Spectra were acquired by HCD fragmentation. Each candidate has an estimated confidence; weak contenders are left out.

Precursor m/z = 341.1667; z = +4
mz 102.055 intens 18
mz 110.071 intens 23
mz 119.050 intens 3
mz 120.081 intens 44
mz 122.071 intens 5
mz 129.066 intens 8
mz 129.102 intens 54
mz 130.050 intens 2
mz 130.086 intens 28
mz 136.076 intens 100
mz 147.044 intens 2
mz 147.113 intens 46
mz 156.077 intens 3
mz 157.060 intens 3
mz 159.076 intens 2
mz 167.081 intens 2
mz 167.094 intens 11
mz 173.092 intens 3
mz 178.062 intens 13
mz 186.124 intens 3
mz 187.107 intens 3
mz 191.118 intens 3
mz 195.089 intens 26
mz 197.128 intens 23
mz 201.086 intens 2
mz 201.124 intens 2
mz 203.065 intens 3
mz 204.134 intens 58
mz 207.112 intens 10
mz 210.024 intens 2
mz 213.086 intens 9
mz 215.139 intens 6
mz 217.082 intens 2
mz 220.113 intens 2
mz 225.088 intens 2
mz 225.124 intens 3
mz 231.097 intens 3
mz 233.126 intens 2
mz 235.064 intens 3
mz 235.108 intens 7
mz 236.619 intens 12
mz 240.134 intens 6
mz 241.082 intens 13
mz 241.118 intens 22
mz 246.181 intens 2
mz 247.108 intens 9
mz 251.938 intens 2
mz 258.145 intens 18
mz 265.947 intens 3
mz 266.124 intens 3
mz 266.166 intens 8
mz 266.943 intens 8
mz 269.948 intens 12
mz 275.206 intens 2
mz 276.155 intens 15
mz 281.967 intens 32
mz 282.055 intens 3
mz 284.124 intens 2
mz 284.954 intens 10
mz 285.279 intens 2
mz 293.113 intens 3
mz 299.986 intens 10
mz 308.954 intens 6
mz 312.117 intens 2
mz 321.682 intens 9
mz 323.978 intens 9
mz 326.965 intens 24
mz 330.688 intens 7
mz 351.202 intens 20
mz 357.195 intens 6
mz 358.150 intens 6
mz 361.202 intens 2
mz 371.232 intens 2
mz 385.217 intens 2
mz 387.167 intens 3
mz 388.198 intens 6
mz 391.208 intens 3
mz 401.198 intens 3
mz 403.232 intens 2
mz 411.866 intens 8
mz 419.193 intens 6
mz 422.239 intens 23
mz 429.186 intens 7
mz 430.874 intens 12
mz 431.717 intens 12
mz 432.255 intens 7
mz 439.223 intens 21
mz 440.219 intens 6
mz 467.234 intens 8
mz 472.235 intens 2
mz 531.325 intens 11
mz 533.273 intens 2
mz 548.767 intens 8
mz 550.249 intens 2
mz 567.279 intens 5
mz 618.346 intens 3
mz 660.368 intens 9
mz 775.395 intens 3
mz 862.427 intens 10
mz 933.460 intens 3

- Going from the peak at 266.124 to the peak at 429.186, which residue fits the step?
  Between the peaks lies a gap of 163.062, matching tyrosine (Y), for which the residue mass is 163.063.

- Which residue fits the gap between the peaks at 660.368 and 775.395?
  Peak-to-peak difference 115.027; matches aspartate (D), residue mass 115.027.

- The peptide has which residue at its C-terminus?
  That is lysine (K).

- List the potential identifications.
  AGHYASDEVREK
Reliability: firm

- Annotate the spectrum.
  102.06 -> imm(E), 110.07 -> imm(H), 129.07 -> b2, 129.10 -> y1-18, 130.09 -> y1-17, 136.08 -> imm(Y), 147.11 -> y1, 258.15 -> y2-18, 266.12 -> b3, 266.17 -> y4^2+, 276.16 -> y2, 321.68 -> y5-18^2+, 330.69 -> y5^2+, 358.15 -> int GHY, 385.22 -> int EVR, 388.20 -> y6^2+, 411.87 -> y10^3+, 429.19 -> b4, 430.87 -> y11^3+, 431.72 -> y7^2+, 432.26 -> y3, 467.23 -> y8^2+, 531.33 -> y4, 548.77 -> y9^2+, 660.37 -> y5, 775.40 -> y6, 862.43 -> y7, 933.46 -> y8